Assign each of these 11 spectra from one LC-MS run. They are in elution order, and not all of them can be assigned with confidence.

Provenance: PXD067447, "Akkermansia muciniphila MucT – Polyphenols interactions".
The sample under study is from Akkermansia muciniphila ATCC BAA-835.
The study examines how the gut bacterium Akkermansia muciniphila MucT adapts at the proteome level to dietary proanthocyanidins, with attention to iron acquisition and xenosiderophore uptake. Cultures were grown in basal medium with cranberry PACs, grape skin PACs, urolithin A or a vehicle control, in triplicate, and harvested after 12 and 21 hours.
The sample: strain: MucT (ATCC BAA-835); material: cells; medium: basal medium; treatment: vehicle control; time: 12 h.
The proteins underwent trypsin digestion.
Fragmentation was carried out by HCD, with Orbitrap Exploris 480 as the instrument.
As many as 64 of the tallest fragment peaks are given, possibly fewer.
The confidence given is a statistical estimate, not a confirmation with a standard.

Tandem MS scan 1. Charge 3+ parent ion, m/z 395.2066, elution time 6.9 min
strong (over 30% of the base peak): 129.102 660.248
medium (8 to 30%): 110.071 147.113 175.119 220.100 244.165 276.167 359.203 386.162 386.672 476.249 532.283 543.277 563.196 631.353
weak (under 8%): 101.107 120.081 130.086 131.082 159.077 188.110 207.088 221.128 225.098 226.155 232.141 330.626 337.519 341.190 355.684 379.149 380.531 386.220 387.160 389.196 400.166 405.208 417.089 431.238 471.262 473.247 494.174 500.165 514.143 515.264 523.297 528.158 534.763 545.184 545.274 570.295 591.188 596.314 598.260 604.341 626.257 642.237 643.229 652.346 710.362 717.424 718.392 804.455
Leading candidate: no peptide assigned

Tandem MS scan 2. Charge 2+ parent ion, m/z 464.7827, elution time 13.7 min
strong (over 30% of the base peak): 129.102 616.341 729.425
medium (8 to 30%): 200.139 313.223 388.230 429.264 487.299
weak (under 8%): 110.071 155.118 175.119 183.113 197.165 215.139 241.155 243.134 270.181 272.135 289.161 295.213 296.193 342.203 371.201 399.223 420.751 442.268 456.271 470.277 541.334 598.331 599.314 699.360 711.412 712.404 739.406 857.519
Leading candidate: KAIEK[Acetyl]AAR
Confidence in the match: moderate
Peak labels: 175.12 = y1; 487.30 = y4; 616.34 = y5; 729.43 = y6; 200.14 = b2; 313.22 = b3; 442.27 = b4; 598.33 = y5-18; 599.31 = y5-17; 711.41 = y6-18; 712.40 = y6-17; 183.11 = b2-17; 295.21 = b3-18; 296.19 = b3-17; 456.27 = precursor-17^2; 215.14 = int. IE-28; 243.13 = int. IE

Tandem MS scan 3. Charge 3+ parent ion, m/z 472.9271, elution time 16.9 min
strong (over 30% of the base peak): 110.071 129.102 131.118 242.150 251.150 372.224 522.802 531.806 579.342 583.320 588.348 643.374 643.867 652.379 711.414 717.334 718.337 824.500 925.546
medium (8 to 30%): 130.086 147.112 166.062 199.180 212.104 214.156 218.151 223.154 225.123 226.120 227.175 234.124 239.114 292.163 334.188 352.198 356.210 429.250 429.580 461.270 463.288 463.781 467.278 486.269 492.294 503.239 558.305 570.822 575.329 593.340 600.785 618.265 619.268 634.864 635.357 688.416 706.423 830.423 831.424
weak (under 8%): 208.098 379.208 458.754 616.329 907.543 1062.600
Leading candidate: unknown
Several fragments fit a peptide of similar m/z: LQLHTIKPNPGAK, 3+, precursor 472.95. Ions: 147.11 = y1; 218.15 = y2; 242.15 = b2; 372.22 = y4; 486.27 = y5; 492.29 = b4; 583.32 = y6; 593.34 = b5; 706.42 = b6; 711.41 = y7; 824.50 = y8; 925.55 = y9; 1062.60 = y10

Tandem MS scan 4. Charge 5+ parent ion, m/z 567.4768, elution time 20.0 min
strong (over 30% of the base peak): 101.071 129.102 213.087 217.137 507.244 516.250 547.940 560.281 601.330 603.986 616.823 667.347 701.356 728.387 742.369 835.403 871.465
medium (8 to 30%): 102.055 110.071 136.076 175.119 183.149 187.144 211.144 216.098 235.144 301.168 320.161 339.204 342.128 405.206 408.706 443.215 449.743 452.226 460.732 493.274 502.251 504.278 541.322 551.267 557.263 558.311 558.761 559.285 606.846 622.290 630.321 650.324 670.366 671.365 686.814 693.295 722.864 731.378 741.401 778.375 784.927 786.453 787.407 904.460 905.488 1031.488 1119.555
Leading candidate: not identified
Several fragments fit a peptide of similar m/z: VYGLATEPGAR, 2+, precursor 567.30. Ions: 175.12 = y1; 320.16 = b3; 504.28 = b5; 630.32 = y6; 701.36 = y7; 871.47 = y9

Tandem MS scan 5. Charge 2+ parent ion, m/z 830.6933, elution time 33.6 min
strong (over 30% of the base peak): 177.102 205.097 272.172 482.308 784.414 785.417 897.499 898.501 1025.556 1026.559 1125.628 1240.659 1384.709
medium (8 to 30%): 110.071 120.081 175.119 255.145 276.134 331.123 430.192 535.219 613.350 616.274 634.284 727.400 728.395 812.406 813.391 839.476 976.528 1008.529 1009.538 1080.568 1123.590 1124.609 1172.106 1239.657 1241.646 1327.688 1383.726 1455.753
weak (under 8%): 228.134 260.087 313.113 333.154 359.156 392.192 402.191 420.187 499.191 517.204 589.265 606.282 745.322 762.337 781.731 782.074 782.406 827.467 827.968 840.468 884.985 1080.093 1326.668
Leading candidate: no peptide assigned
Several fragments fit a peptide of similar m/z: GFAGSDVQIGNMPLPR, 2+, precursor 829.92. Ions: 175.12 = y1; 205.10 = b2; 272.17 = y2; 276.13 = b3; 333.15 = b4; 420.19 = b5; 482.31 = y4; 535.22 = b6; 613.35 = y5; 634.28 = b7; 762.34 = b8; 784.41 = y7; 897.50 = y8; 1025.56 = y9; 1239.66 = y11

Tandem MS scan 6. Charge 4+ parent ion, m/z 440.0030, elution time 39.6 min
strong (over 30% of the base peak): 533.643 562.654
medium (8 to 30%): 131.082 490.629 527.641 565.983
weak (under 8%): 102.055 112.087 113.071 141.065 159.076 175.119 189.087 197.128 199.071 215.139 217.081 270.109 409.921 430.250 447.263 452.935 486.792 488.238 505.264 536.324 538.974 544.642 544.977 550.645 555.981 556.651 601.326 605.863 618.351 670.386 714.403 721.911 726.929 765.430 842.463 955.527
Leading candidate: K[Acetyl]KPSSRQTALNCLLR
Confidence in the match: very weak
Peak labels: 175.12 = y1; 618.35 = y5; 955.53 = b8; 714.40 = y6-17; 112.09 = imm(R-17)

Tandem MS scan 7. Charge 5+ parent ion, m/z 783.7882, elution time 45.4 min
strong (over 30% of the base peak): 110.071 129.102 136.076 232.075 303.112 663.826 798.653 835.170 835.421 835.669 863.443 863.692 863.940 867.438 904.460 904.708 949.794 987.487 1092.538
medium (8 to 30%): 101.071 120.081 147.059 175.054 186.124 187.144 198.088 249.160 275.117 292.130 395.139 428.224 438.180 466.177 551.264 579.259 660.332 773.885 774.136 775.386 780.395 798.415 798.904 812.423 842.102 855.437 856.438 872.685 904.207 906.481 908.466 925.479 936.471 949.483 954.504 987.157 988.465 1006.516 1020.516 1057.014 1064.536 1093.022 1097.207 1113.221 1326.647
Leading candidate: GAGKNPTASAVISDVITAM[Oxidation]RESRYPEYHTGFNPYAK
Confidence in the match: weak
Peak labels: 1097.21 = y29^3; 428.22 = b5; 855.44 = b10; 954.50 = b11; 129.10 = y1-18; 101.07 = a2; 780.40 = precursor-17^5; 110.07 = imm(H); 120.08 = imm(F); 136.08 = imm(Y)
Likely co-fragmented peptide: ACGAYLFVDMAHIAGLVAGGQHPNPVPHADFVSSTTHK, 5+, precursor 783.99. Ions: 175.05 = b2; 232.08 = b3; 303.11 = b4; 466.18 = b5; 579.26 = b6; 660.33 = y6; 1092.54 = y10; 1326.65 = y12

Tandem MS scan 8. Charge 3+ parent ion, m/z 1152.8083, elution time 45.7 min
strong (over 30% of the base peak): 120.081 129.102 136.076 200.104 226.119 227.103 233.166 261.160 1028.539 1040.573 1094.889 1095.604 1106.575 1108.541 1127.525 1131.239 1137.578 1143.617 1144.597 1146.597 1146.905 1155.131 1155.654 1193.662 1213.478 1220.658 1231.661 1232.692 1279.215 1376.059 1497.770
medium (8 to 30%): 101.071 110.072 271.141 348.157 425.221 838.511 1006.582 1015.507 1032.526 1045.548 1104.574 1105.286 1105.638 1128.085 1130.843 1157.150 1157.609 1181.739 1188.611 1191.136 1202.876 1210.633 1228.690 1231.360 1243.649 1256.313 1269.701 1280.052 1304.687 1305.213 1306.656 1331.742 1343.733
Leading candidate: not identified

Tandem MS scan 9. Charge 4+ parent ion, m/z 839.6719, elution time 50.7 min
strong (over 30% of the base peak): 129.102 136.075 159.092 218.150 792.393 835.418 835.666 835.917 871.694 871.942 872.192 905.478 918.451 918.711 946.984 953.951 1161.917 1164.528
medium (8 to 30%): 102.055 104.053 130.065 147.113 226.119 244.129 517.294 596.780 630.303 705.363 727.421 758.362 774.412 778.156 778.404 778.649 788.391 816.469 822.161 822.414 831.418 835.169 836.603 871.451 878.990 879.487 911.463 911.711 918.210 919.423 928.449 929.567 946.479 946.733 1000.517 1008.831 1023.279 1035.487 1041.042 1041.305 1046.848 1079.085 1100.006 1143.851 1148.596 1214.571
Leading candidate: no confident match

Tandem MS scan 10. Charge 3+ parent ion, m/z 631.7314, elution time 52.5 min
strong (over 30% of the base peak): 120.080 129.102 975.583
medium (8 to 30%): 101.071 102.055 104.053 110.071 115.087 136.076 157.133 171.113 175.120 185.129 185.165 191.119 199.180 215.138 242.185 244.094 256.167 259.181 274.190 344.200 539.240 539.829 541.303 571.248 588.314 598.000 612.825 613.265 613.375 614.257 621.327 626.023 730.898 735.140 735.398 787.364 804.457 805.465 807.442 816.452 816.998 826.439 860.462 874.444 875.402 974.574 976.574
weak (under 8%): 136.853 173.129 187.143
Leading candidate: KLPRTRVAVIDVVALSR
Confidence in the match: very weak
Peak labels: 175.12 = y1; 242.19 = b2

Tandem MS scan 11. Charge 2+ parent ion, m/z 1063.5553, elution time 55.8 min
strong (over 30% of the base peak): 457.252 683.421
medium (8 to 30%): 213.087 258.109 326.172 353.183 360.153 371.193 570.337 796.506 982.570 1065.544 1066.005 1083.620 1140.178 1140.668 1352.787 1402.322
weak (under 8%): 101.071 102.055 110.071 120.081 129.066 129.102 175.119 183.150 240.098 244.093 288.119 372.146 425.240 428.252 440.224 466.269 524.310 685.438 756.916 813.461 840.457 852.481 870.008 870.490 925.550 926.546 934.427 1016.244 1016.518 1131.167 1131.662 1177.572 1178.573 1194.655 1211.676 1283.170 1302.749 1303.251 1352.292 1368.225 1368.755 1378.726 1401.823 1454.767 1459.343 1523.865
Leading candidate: no confident match